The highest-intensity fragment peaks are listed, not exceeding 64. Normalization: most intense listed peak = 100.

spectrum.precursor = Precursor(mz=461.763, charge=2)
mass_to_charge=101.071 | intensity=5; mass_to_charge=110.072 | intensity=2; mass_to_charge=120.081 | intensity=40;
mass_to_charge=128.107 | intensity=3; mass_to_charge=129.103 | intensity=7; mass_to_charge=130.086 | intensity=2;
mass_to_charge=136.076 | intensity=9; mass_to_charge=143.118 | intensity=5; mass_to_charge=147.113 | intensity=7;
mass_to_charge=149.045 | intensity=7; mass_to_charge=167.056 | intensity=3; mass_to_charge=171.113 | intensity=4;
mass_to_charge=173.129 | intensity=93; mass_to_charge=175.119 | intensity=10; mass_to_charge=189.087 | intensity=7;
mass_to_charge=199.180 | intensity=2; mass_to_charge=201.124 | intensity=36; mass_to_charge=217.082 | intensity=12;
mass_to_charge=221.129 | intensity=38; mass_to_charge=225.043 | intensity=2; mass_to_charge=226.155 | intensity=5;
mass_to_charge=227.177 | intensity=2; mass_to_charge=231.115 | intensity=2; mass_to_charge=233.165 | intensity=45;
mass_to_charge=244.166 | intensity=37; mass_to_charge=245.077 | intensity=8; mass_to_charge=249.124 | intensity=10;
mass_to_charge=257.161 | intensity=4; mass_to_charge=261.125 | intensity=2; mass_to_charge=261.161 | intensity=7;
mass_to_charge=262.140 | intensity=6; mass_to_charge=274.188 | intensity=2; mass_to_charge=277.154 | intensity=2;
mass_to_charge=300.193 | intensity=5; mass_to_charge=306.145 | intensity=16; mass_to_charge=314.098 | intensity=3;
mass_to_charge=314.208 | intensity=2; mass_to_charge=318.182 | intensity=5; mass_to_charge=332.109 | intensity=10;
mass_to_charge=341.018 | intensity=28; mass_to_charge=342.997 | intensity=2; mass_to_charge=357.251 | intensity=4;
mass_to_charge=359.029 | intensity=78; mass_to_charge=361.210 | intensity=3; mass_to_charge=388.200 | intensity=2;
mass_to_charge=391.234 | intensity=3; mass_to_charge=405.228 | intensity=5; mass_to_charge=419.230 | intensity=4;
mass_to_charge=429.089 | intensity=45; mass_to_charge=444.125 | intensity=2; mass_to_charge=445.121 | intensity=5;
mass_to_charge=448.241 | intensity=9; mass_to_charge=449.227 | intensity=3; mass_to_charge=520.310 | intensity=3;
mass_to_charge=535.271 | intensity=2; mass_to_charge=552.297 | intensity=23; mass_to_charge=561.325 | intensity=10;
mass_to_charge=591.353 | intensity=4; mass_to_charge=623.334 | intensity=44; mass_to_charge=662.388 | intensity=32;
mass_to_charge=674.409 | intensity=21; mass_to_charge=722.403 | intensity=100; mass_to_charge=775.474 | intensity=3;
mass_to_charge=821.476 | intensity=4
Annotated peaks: {"175.12": "y1", "274.19": "y2", "405.23": "y3", "552.30": "y4", "623.33": "y5", "722.40": "y6", "821.48": "y7", "201.12": "b2", "300.19": "b3", "257.16": "y2-NH3", "388.20": "y3-NH3", "535.27": "y4-NH3", "173.13": "a2", "143.12": "internal VA-CO", "171.11": "internal VA", "231.12": "internal MV", "318.18": "internal VAF", "120.08": "Imm-F"}
Interpretation: TVVAFMVR
How sure: 99%
Molecular formula: C42H71N11O10S; Matched intensity: 43%; From protein: Chemotaxis protein CheV, putative (VC_A0954, Q9KKZ6); Measured neutral mass: 921.511 Da; Order taken from the database: none

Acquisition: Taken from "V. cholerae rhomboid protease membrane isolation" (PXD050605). The material is from Vibrio cholerae O1 biovar El Tor str. N16961. The enzyme used for digestion was trypsin. MS/MS acquired on Orbitrap Fusion Lumos.